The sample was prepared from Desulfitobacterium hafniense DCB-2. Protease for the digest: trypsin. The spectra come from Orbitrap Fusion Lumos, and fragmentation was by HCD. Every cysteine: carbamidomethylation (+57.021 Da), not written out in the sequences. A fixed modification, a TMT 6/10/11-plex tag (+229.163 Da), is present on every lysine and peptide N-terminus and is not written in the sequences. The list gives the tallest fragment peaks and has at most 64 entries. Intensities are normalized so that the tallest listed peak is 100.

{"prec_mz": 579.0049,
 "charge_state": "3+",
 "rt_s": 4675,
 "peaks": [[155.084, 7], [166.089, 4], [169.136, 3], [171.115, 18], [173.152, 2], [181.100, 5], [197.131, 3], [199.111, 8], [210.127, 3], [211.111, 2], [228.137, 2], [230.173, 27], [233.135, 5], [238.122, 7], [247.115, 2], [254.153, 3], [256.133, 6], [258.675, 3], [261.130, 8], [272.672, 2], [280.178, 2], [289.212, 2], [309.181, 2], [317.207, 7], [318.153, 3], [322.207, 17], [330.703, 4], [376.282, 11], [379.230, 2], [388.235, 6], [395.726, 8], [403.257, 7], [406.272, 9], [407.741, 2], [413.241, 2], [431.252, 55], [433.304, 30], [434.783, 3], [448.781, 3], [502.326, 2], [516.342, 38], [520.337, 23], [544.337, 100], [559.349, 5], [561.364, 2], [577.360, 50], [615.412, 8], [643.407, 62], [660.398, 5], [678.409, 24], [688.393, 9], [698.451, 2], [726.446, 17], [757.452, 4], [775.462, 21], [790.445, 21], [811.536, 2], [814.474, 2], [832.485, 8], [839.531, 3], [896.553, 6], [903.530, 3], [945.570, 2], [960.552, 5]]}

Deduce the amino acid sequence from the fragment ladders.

The precursor at m/z 579.0049 with charge 3+ has a neutral mass of 1733.993 Da.

Stepping through the y ions from the C-terminus, beginning from water plus a proton (19.018):
y1 376.282: +357.264 = K(+229.16)
y2 433.304: +57.022 = G
y3 520.337: +87.033 = S
y4 577.360: +57.023 = G
y5 678.409: +101.049 = T
y6 775.462: +97.053 = P
y7 832.485: +57.023 = G
y8 945.570: +113.085 = L/I
End of the y ladder to MH+: 789.43 = an unread stretch

b fragments, read from the N-terminus, starting with one proton (1.007):
b1 317.207: +316.200 = S with the terminal +229.16
b2 431.252: +114.045 = N
b3 544.337: +113.085 = L/I
b4 643.407: +99.070 = V
b5 790.445: +147.038 = M(+15.99)
b6 903.530: +113.085 = L/I
b7 960.552: +57.022 = G

Record: peptide SNIVM(+15.99)LGPTGSGK, matched; mass 1733.975 Da, calculated. Note that the steps do not separate L from I.

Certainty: very high
Peak annotations:
m/z 155.084: internal GP
m/z 171.115: internal LG
m/z 181.100: internal PT-H2O
m/z 199.111: internal PT
m/z 228.137: internal NI
m/z 230.173: intact tag
m/z 233.135: internal M(+15.99)L-CO
m/z 238.122: internal GPT-H2O
m/z 247.115: internal VM(+15.99)
m/z 256.133: internal GPT
m/z 261.130: internal M(+15.99)L
m/z 280.178: y4-H2O++
m/z 289.212: a1
m/z 317.207: b1
m/z 318.153: internal M(+15.99)LG
m/z 330.703: y5-H2O++
m/z 376.282: y1
m/z 379.230: y6-H2O++
m/z 388.235: y6++
m/z 403.257: a2
m/z 407.741: y7-H2O++
m/z 413.241: b2-H2O
m/z 431.252: b2
m/z 433.304: y2
m/z 502.326: y3-H2O
m/z 516.342: a3
m/z 520.337: y3
m/z 544.337: b3
m/z 559.349: y4-H2O
m/z 577.360: y4
m/z 615.412: a4
m/z 643.407: b4
m/z 660.398: y5-H2O
m/z 678.409: y5
m/z 726.446: b5-CH4SO
m/z 757.452: y6-H2O
m/z 775.462: y6
m/z 790.445: b5
m/z 814.474: y7-H2O
m/z 832.485: y7
m/z 839.531: b6-CH4SO
m/z 896.553: b7-CH4SO
m/z 903.530: b6
m/z 945.570: y8
m/z 960.552: b7